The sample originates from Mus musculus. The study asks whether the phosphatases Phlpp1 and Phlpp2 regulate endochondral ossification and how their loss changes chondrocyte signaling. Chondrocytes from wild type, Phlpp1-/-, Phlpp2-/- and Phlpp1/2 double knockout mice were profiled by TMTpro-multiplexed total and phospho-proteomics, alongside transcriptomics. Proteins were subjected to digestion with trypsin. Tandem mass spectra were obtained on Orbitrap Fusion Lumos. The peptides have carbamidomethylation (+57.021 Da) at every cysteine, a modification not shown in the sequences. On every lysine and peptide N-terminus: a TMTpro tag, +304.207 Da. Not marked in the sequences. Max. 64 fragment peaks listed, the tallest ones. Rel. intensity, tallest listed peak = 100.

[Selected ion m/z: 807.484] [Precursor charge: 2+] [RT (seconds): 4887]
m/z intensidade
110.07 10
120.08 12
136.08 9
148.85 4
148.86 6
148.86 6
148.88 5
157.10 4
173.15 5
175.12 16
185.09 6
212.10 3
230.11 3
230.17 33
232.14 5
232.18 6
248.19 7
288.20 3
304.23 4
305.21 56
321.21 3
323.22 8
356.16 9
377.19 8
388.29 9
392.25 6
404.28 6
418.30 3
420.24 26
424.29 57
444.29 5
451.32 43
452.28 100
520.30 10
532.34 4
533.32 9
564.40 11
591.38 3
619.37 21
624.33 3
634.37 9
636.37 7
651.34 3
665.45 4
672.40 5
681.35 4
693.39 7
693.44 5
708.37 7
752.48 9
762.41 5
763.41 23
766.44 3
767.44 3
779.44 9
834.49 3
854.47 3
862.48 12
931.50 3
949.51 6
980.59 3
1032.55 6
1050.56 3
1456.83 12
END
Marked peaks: y1 451.32 | y2 564.40 | y3 665.45 | y4 752.48 | y6 980.59 | b1 420.24 | b2 533.32 | b3 634.37 | b4 763.41 | b5 862.48 | b6 949.51 | b7 1050.56 | b6-18 931.50 | b7-18 1032.55 | a1 392.25 | a5 834.49 | intact tag 305.21
Peptide call: DLTEVSTLK
Confidence in the match: 99%
Mods: only the fixed ones
Formula: C59[13C]14H126N12[15N]4O23
Calculated mass: 1612.9533 Da
Intensity explained: 33%
Bonds covered: 8 of 8